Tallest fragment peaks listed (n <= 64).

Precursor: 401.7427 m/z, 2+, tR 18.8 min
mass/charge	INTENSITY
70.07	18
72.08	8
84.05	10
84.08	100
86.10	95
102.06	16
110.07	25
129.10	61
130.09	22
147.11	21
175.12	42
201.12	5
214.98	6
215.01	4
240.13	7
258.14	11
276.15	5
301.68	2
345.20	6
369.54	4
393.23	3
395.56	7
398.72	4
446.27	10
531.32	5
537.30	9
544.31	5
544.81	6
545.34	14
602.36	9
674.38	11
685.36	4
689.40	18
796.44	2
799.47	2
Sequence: KEVASIR
How sure: fairly high
Other contenders: n/a
Mods: none; Formula: C34H63N11O11; Precursor error: -0.0 ppm; Explained intensity: 57%; Backbone bonds with an ion: 4 of 6; From protein: LINE-1 type transposase domain-containing protein 1 (L1td1, G3UYN0); Taxon: Mus musculus; Measured neutral mass: 801.471 Da; Order not shown by the fragments: A4-I6
Assignments:
* 72.08 = immonium V
* 84.05 = immonium E-H2O
* 84.08 = immonium K-NH3
* 86.10 = immonium L/I
* 102.06 = immonium E
* 175.12 = y1
* 240.13 = b2-H2O
* 258.14 = b2
* 393.23 = parent-NH3++
* 446.27 = y4
* 545.34 = y5
* 674.38 = y6

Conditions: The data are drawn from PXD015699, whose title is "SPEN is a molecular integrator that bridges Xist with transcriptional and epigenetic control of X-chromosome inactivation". Source species: Mus musculus. Experimental condition: material: nuclear extract; extract: GFP-trap immunoprecipitate. Digestion was done with trypsin. The fragmentation method was HCD, and the measurements were made on Q Exactive HF-X.